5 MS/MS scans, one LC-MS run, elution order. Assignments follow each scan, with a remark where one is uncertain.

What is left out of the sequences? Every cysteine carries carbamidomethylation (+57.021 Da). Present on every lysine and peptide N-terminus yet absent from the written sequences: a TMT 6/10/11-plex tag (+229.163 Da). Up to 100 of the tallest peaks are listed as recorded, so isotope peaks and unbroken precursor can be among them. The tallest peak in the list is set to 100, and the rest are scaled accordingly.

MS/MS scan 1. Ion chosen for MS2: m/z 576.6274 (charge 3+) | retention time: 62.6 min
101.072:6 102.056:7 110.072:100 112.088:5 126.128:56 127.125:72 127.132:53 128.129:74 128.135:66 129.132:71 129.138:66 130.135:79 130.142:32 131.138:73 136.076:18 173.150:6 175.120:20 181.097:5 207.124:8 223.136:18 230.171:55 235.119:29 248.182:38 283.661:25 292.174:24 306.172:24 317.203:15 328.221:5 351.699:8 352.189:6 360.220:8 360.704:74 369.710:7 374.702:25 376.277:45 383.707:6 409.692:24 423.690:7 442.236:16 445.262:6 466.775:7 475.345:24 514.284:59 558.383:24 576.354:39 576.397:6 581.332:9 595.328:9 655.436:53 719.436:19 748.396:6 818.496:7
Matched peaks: y1 +K 376.277 | y2 +V 475.345 | y4 +PM[Oxidation] 719.436 | y4++ 360.220 | b1 +S 317.203 | b2 +Q 445.262 | b5++ +S[Phospho]PH 423.690 | y3-CH4SO 558.383 | y4-CH4SO 655.436 | y4-CH4SO++ 328.221 | y5-CH4SO 818.496 | b3-H3PO4 514.284 | b5-H3PO4 748.396 | b5-H3PO4++ 374.702 | immonium Q 101.072 | immonium H 110.072 | immonium Y 136.076 | cleaved tag 230.171 | reporter ion 126.128 | reporter ion 127.125 | reporter ion 127.132 | reporter ion 128.129 | reporter ion 128.135 | reporter ion 129.132 | reporter ion 129.138 | reporter ion 130.135 | reporter ion 130.142 | reporter ion 131.138
Sequence: SQS[Phospho]PHYPM[Oxidation]VK, firm, 99%
Precursor error: +4.9 ppm
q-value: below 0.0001
Species: Mus musculus

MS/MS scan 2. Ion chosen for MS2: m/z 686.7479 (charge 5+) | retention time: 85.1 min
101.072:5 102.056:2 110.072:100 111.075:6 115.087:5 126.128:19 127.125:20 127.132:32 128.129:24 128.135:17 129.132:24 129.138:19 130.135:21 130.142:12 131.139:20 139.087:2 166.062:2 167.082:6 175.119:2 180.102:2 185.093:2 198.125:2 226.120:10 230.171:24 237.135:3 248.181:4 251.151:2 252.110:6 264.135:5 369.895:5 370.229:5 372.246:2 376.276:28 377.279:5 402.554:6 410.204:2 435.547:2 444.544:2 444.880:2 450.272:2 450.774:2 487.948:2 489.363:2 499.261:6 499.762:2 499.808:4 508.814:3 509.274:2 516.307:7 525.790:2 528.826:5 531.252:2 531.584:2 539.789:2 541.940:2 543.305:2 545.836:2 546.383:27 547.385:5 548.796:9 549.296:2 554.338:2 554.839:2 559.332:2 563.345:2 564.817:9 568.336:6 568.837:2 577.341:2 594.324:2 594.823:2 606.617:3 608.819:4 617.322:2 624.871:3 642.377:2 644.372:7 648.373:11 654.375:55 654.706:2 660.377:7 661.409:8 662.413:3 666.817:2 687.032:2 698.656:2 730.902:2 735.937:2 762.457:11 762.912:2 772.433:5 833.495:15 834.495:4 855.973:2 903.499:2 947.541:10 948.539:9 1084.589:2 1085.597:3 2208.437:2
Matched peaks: y1 +K 376.276 | y2 +I 489.363 | y3 +G 546.383 | y4 +D 661.409 | y5 +T 762.457 | y6 +A 833.495 | y7 +N 947.541 | y8 +H 1084.589 | b7+++ 444.544 | b9+++ +LM[Oxidation] 531.252 | b11+++ +EP 606.617 | b3-H3PO4++ 372.246 | b5-H3PO4++ 499.261 | b6-H3PO4++ 548.796 | b7-H3PO4++ 617.322 | int PQ-CO 198.125 | int PQ 226.120 | int VH 237.135 | int HL 251.151 | int HN 252.110 | immonium Q 101.072 | immonium E 102.056 | immonium H 110.072 | cleaved tag 230.171 | reporter ion 126.128 | reporter ion 127.125 | reporter ion 127.132 | reporter ion 128.129 | reporter ion 128.135 | reporter ion 129.132 | reporter ion 129.138 | reporter ion 130.135 | reporter ion 130.142 | reporter ion 131.139 | immonium H 13C 111.075 | y1 13C 377.279 | b7+++ 13C 444.880 | b5-H3PO4++ 13C 499.762 | b9+++ 13C 531.584 | y3 13C 547.385 | b6-H3PO4++ 13C 549.296 | y4 13C 662.413 | y6 13C 834.495 | y7 13C 948.539 | y8 13C 1085.597
Sequence: KS[Phospho]SSS[Phospho]VHLM[Oxidation]EPQTTVVHNATDGIK, tentative, 40% / KSS[Phospho]SS[Phospho]VHLM[Oxidation]EPQTTVVHNATDGIK, tentative, 40% / KSSS[Phospho]S[Phospho]VHLM[Oxidation]EPQTTVVHNATDGIK, speculative, 5%
Species: Mus musculus

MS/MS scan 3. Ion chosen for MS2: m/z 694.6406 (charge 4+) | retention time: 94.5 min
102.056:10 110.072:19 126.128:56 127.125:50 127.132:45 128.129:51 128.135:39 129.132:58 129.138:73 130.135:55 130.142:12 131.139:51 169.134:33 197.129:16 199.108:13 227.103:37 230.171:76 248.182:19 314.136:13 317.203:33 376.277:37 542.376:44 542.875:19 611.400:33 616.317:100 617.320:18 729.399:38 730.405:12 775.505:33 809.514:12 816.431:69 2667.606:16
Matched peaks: y1 +K 376.277 | y5++ 542.376 | b1 +S 317.203 | b4 +PSD 616.317 | b5 +L 729.399 | b6 +S 816.431 | int PV-CO 169.134 | int PV 197.129 | int PE-CO 199.108 | int PE 227.103 | int SPE 314.136 | immonium E 102.056 | cleaved tag 230.171 | reporter ion 126.128 | reporter ion 127.125 | reporter ion 127.132 | reporter ion 128.129 | reporter ion 128.135 | reporter ion 129.132 | reporter ion 129.138 | reporter ion 130.135 | reporter ion 130.142 | reporter ion 131.139 | y5++ 13C 542.875 | b4 13C 617.320 | b5 13C 730.405
Sequence: SPSDLSPES[Phospho]PVLSSPPKRK, tentative, 40% / SPSDLSPESPVLSS[Phospho]PPKRK, speculative, 35% / SPSDLSPESPVLS[Phospho]SPPKRK, speculative, 10%

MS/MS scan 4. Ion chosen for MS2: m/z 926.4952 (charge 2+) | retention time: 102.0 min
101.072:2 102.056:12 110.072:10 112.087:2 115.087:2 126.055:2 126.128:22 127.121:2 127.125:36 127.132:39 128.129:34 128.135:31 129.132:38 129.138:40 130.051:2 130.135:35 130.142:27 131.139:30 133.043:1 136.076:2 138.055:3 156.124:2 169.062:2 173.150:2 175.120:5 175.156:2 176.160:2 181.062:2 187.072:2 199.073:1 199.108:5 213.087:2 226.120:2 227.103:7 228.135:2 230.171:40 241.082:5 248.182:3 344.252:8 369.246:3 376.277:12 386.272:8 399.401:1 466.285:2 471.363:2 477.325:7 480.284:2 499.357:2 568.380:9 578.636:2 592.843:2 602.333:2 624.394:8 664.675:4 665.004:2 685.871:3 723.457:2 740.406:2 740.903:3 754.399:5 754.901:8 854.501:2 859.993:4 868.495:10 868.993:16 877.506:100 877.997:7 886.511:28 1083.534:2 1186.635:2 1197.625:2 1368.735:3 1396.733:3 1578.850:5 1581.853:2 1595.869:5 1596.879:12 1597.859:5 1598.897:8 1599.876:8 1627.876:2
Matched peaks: y1 +K 376.277 | y2 +T 477.325 | y3 +F 624.394 | y4 +V 723.457 | y8 1186.635 | b1 +R 386.272 | b2 +L 499.357 | y10-H3PO4 1368.735 | b3-H3PO4 568.380 | b6-H3PO4 868.495 | a2 471.363 | p-H3PO4++ 877.506 | immonium E 102.056 | immonium R-NH3 112.087 | immonium Y 136.076 | cleaved tag 230.171 | reporter ion 126.128 | reporter ion 127.121 | reporter ion 127.125 | reporter ion 127.132 | reporter ion 128.129 | reporter ion 128.135 | reporter ion 129.132 | reporter ion 129.138 | reporter ion 130.135 | reporter ion 130.142 | reporter ion 131.139
Sequence: RLS[Phospho]GNEYVFTK, firm, 99%
Precursor error: +3.3 ppm
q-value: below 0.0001
Species: Mus musculus

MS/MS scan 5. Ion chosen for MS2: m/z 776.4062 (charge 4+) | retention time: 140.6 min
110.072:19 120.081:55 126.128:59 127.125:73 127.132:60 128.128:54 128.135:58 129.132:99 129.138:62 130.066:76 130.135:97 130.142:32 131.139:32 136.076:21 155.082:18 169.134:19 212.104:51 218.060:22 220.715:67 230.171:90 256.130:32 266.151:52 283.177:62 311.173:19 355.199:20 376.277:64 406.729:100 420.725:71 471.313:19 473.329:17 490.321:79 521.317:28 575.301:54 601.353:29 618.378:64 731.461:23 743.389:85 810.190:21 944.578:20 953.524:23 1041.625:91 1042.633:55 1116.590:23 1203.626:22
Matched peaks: y1 +K 376.277 | y2 +N 490.321 | y3 +Q 618.378 | y4 +L 731.461 | y7 +GGV 944.578 | y8 +P 1041.625 | y8++ 521.317 | b4 575.301 | y3-NH3 601.353 | b6-H3PO4 743.389 | b8-H3PO4 953.524 | b9-H3PO4 1116.590 | b10-H3PO4 1203.626 | int PG 155.082 | int PGG 212.104 | int CG 218.060 | int PGGV 311.173 | immonium F 120.081 | immonium Y 136.076 | cleaved tag 230.171 | reporter ion 126.128 | reporter ion 127.125 | reporter ion 127.132 | reporter ion 128.128 | reporter ion 128.135 | reporter ion 129.132 | reporter ion 129.138 | reporter ion 130.135 | reporter ion 130.142 | reporter ion 131.139 | y8 13C 1042.633
Sequence: NSSGVS[Phospho]PLYSPVSFCGIPGGVLQNK, good, 90%
Precursor error: +9.5 ppm
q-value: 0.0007
Species: Mus musculus

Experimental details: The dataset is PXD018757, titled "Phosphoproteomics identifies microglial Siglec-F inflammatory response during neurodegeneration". The sample analysed here came from Mus musculus. Experimental condition: method: TMT labelled, phosphopeptide enrichment, LC-MS/MS. Enzyme used for proteolysis: trypsin. Fragmentation used: HCD.